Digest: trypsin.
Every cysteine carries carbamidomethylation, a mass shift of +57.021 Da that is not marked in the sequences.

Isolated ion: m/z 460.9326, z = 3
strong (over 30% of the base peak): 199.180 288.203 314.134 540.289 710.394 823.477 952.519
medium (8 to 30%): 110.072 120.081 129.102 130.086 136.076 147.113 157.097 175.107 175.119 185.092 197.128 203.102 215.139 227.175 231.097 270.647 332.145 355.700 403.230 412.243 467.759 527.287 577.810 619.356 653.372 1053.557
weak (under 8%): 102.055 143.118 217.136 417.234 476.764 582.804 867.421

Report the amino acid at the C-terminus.
The residue is arginine (R).

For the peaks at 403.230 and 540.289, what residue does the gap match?
Between the peaks lies a gap of 137.059, matching histidine (H), for which the residue mass is 137.059.

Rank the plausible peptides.
1. ILTTEIGLHDLR (prob. 0.99)

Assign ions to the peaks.
| m/z | ion |
|---|---|
| 102.055 | imm E |
| 110.072 | imm H |
| 175.107 | internal TT-28 |
| 175.119 | y1 |
| 185.092 | internal TT-18 |
| 197.128 | internal LT-18 |
| 199.180 | a2 |
| 203.102 | internal TT |
| 215.139 | internal LT |
| 227.175 | b2 |
| 231.097 | internal TE |
| 270.647 | y4(2+) |
| 288.203 | y2 |
| 314.134 | internal TTE-18 |
| 332.145 | internal TTE |
| 355.700 | y6(2+) |
| 403.230 | y3 |
| 412.243 | y7(2+) |
| 467.759 | y8-18(2+) |
| 476.764 | y8(2+) |
| 527.287 | y9(2+) |
| 540.289 | y4 |
| 577.810 | y10(2+) |
| 653.372 | y5 |
| 710.394 | y6 |
| 823.477 | y7 |
| 952.519 | y8 |

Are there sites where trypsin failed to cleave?
No.

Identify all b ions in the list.
b2.